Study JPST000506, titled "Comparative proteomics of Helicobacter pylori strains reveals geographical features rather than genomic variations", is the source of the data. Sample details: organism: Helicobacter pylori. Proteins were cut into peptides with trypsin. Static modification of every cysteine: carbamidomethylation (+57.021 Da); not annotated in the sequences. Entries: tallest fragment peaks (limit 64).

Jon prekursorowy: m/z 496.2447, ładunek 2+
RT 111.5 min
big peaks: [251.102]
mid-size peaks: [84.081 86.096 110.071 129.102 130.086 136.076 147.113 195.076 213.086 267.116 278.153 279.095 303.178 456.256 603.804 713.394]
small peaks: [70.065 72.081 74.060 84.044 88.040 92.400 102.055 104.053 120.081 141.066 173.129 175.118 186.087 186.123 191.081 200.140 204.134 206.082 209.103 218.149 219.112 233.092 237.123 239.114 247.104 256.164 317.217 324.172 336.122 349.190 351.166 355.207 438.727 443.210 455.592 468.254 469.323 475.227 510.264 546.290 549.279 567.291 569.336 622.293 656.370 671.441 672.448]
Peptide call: DYGSITHAK
Match confidence: 0.99
Chemical formula: C43H66N12O15; Calculated mass: 990.4771 Da; Error: -2.2 ppm; Share of listed intensity explained: 64%; Precursor neutral mass: 990.475 Da; Residues the ladder does not order: none
Fragment assignments: a2+ at 251.102, y7+ at 713.394, immonium K-NH3 at 84.081, immonium L/I at 86.096, immonium Y at 136.076, y1-H2O+ at 129.102, b2+ at 279.095, y4+ at 456.256, y1+ at 147.113, immonium H at 110.071, y1-NH3+ at 130.086, y3+ at 355.207, y2+ at 218.149, y6+ at 656.370, a1+ at 88.040, y5+ at 569.336, internal-TH at 239.114, b3+ at 336.122, internal-HA at 209.103, immonium T at 74.060, y8++ at 438.727, y2-H2O+ at 200.140